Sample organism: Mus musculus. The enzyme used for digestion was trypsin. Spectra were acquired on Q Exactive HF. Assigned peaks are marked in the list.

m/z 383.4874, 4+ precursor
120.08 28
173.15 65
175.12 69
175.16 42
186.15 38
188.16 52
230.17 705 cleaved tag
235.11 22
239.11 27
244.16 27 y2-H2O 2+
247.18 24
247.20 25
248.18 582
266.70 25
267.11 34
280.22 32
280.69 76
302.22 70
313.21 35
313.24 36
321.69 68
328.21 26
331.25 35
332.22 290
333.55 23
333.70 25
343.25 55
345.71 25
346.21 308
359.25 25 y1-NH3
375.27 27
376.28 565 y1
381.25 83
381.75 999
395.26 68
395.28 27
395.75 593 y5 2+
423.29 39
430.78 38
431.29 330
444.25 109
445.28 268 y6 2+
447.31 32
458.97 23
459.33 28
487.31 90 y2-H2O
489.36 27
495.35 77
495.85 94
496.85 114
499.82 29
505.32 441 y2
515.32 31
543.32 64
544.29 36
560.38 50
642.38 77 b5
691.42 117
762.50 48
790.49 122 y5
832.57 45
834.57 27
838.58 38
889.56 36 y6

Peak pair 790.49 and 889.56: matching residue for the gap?
Subtraction gives 99.07, which matches the residue mass of valine (V) (99.07).

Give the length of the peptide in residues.
Residue count: 11.

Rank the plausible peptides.
[TMT6plex]-AANGVVLATEK[TMT6plex] 0.98

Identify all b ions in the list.
b5.

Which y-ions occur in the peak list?
y1, y2, y5 and y6.

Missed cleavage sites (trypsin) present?
Zero.